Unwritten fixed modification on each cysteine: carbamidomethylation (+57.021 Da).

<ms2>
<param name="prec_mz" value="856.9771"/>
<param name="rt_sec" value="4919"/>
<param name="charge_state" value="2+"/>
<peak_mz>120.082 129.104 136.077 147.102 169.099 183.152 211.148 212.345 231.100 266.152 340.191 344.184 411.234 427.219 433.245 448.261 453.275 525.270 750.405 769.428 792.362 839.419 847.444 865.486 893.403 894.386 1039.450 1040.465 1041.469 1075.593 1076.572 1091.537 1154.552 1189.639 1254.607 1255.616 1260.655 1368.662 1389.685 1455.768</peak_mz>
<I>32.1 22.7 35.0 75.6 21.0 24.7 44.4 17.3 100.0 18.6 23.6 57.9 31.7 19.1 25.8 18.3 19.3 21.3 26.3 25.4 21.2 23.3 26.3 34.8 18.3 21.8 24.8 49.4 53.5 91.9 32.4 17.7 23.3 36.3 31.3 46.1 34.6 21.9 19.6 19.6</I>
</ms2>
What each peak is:
750.405	y6
1075.593	y9
1189.639	y10
1260.655	y11
1389.685	y12
211.148	b2
453.275	b4
129.104	y1-H2O
183.152	a2
340.191	int PLE
427.219	int PEVT
525.270	int PLEAN
120.082	immonium F
Putative peptide: LPLEANPEVTNQFLK [85%]
Theoretical neutral mass: 1711.9145 Da
Error: +14.7 ppm
Share of listed intensity explained: 32%
Taxon: Homo sapiens
Precursor neutral mass: 1711.940 Da
Order not shown by the fragments: L1-P2, P7-V9, T10-K15

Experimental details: Material from Homo sapiens was analysed. Conditions of this sample: strain: HK-2; material: cells; treatment: sodium oxalate. Digestion of the proteins employed trypsin. Mass spectrometer: Q Exactive. Fragmentation method: HCD.